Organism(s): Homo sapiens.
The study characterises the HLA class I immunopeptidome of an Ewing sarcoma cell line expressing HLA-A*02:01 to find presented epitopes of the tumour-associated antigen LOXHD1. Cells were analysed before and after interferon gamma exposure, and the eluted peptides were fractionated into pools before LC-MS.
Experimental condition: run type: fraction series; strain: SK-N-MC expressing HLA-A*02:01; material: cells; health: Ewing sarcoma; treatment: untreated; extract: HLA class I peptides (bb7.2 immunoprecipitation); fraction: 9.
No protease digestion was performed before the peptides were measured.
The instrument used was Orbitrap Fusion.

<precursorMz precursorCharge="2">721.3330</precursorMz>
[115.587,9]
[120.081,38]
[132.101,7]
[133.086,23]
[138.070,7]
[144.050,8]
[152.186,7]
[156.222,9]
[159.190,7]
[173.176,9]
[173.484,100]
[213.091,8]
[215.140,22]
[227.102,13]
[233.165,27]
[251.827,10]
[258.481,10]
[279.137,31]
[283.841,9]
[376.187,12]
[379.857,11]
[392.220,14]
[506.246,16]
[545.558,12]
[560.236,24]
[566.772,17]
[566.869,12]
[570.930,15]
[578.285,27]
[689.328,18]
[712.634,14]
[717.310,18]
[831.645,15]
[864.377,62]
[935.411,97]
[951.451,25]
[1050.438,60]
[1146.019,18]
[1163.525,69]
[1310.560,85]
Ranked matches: {"FLDDPEFADIM(ox)L": "almost certain"}
Modified residues: oxidation on M11
Chemical formula: C66H96N12O22S
Calculated mass: 1440.6483 Da
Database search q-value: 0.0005
Residues the ladder does not order: F1-D3, P5-E6
Identified fragments:
| m/z | ion |
|---|---|
| 120.081 | immonium F |
| 132.101 | y(1) |
| 215.140 | y(2)-CH4SO |
| 227.102 | internal PE |
| 233.165 | a(2) |
| 279.137 | y(2) |
| 376.187 | b(3) |
| 392.220 | y(3) |
| 560.236 | internal PEFAD |
| 578.285 | y(5) |
| 689.328 | precursor-CH4SO++ |
| 717.310 | b(6) |
| 864.377 | b(7) |
| 935.411 | b(8) |
| 951.451 | y(8) |
| 1050.438 | b(9) |
| 1163.525 | b(10) |
| 1310.560 | b(11) |